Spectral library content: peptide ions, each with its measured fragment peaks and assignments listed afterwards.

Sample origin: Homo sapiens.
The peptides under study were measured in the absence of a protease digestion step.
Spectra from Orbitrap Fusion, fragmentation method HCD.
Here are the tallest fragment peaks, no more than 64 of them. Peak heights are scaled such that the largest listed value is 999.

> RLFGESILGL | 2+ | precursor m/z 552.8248
- 84.044 : 42 "E-H2O immonium"
- 84.081 : 88
- 86.096 : 999 "L/I immonium"
- 102.055 : 25 "E immonium"
- 110.071 : 49
- 120.081 : 215 "F immonium"
- 129.102 : 83
- 132.102 : 291 "y1"
- 136.076 : 61
- 143.118 : 180
- 146.594 : 27
- 146.601 : 50
- 146.607 : 85
- 146.615 : 126
- 146.622 : 53
- 146.628 : 46
- 171.113 : 112 "y2-H2O"
- 173.128 : 32 "internal-SI-CO"
- 185.165 : 104
- 189.123 : 441 "y2"
- 197.129 : 42
- 201.123 : 28 "internal-SI"
- 213.160 : 47
- 225.171 : 50
- 229.118 : 24
- 233.165 : 38 "internal-LF-CO"
- 243.134 : 64
- 253.166 : 31 "b2-NH3"
- 261.160 : 26 "internal-LF"
- 279.170 : 26
- 302.208 : 156 "y3"
- 328.114 : 35
- 330.203 : 28
- 402.225 : 44 "b7 2+"
- 458.766 : 135 "b8 2+"
- 467.189 : 26
- 487.278 : 135 "b9 2+"
- 543.821 : 48 "p-H2O 2+"
- 558.303 : 22
- 575.329 : 34 "a5"
- 586.300 : 24 "b5-NH3"
- 603.325 : 145 "b5"
- 614.256 : 25
- 645.336 : 35
- 662.362 : 114 "a6"
- 672.346 : 139 "b6-H2O"
- 673.340 : 39
- 690.357 : 287 "b6"
- 758.421 : 36
- 760.434 : 27
- 775.445 : 356 "a7"
- 776.328 : 24
- 785.429 : 27 "b7-H2O"
- 788.349 : 27
- 803.440 : 676 "b7"
- 826.453 : 30
- 843.388 : 21
- 843.531 : 39
- 859.504 : 30
- 867.546 : 22
- 888.529 : 164 "a8"
- 892.419 : 86
- 916.524 : 596 "b8"
- 973.546 : 237 "b9"
Est. probability: 99%